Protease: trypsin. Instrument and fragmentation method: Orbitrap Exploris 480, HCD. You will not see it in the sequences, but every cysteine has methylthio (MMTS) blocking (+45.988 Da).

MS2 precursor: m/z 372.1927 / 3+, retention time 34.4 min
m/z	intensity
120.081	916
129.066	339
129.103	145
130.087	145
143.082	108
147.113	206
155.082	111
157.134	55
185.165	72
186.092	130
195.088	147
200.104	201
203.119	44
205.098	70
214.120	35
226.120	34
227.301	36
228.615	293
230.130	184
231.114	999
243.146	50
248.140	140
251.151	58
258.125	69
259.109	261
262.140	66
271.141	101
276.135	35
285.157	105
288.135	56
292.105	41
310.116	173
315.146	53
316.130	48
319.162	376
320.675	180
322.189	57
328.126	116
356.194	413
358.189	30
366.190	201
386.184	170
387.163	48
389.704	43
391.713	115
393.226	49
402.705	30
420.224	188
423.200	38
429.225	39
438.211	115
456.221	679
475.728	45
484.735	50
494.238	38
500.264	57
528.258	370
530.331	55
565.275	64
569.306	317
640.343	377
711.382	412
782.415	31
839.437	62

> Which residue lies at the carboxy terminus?
The residue is lysine (K).

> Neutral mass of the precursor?
Taking the proton mass 1.00728 off the m/z and then multiplying by 3 gives 1113.556 Da.

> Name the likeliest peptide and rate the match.
QFGAAAIHGDK, probability 0.99

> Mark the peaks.
120.08	immonium F
129.07	int(GA)
129.10	y1-H2O
130.09	y1-NH3
143.08	int(AA)
147.11	y1
195.09	int(HG)
200.10	int(GAA)
205.10	int(FG)
214.12	int(AAA)
228.62	y4++
248.14	a2
251.15	int(IH)
258.13	b2-H2O
259.11	b2-NH3
262.14	y2
271.14	int(GAAA)
276.14	b2
285.16	y5++
310.12	int(HGD)
315.15	b3-H2O
316.13	b3-NH3
319.16	y3
320.68	y6++
322.19	int(AIH)
356.19	y7++
366.19	precursor-H2O+++
386.18	b4-H2O
387.16	b4-NH3
389.70	b8-H2O++
391.71	y8++
393.23	int(AAIH)
420.22	y9++
423.20	int(IHGD)
438.21	y4-H2O
456.22	y4
475.73	b10-H2O++
484.74	b10++
528.26	b6-H2O
569.31	y5
640.34	y6
711.38	y7
782.42	y8
839.44	y9

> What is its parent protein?
DEAD-box ATP-dependent RNA helicase 14 (RH14, Q8H136), residues 426 to 436; it is shared, with other genes numbering 3.